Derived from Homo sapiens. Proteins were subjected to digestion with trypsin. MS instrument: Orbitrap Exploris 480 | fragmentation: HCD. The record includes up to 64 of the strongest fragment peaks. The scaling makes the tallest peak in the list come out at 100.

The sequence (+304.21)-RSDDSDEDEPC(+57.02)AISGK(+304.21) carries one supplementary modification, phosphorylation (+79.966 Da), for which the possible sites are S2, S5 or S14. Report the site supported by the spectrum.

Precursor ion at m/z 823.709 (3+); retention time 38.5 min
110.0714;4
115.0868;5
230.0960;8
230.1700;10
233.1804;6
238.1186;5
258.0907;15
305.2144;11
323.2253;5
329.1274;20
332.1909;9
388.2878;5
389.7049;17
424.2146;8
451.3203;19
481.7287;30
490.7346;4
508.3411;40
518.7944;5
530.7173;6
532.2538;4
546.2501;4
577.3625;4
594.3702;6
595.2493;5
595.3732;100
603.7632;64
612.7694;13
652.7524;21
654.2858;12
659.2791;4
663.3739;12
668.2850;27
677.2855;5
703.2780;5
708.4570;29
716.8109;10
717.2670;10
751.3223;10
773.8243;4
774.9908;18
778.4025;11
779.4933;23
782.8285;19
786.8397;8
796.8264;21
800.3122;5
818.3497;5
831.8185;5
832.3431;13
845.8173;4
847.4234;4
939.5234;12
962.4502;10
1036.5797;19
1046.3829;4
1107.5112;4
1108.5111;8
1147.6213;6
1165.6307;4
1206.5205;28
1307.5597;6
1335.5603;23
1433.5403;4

The site is S5: (+304.21)-RSDDS(+79.97)DEDEPC(+57.02)AISGK(+304.21). Judged by b4++ at 389.7049, b3 at 663.3739 and b4 at 778.4025, the fit is to S5 and not to S2. Modification at S5 explains y3 at 595.3732, y4 at 708.4570 and y5 at 779.4933; modification at S14 does not.

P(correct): 0.99
Peak annotations:
PC(+57.02)-CO internal 230.0960
PC(+57.02) internal 258.0907
tag ion 305.2144
PC(+57.02)A internal 329.1274
b3++ 332.1909
b4++ 389.7049
b5-H3PO4++ 424.2146
y1 451.3203
b6-H3PO4++ 481.7287
y2 508.3411
y7++ 518.7944
b6++ 530.7173
b7-H3PO4++ 546.2501
y3-H2O 577.3625
y3 595.3732
b8-H3PO4++ 603.7632
b8++ 652.7524
b3 663.3739
b9-H3PO4++ 668.2850
y4 708.4570
b10-H3PO4++ 716.8109
b9++ 717.2670
b4 778.4025
y5 779.4933
b11-H3PO4++ 796.8264
b12-H3PO4++ 832.3431
b11++ 845.8173
b5-H3PO4 847.4234
y6 939.5234
b6-H3PO4 962.4502
y7 1036.5797
y8-H2O 1147.6213
y8 1165.6307
b8-H3PO4 1206.5205
b9-H3PO4 1335.5603
b9 1433.5403